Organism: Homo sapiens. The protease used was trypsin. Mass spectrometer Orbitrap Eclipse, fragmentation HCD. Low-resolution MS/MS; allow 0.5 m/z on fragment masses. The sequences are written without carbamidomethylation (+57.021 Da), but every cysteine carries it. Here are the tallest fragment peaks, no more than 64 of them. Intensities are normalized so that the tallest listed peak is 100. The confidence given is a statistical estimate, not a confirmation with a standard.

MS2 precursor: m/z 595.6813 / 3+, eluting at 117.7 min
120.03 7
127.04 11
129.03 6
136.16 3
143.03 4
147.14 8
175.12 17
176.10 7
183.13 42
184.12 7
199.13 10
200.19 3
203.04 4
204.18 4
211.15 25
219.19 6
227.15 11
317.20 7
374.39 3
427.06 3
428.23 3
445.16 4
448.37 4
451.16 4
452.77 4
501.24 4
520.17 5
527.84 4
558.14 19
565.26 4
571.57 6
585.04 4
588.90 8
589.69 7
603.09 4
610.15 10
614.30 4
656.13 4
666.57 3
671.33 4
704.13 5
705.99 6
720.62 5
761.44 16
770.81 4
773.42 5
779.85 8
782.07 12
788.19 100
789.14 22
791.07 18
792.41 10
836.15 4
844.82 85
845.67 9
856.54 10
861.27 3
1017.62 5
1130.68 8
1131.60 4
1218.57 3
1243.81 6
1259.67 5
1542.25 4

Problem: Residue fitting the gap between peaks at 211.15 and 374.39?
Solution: gap=163.24; residue=tyrosine (Y); residue mass=163.06

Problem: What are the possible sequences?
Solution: PLYENLRDILLQGLK
Certainty: near certain

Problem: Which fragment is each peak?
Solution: 788.19 y(13)++; 844.82 y(14)++; 183.13 a(2); 211.15 b(2); 558.14 b(9)++ or y(5); 147.14 y(1); 317.20 y(3); 129.03 y(1)-H2O; 614.30 b(10)++; 585.04 y(10)++; 501.24 b(8)++; 445.16 y(4); 136.16 imm(Y); 374.39 b(3)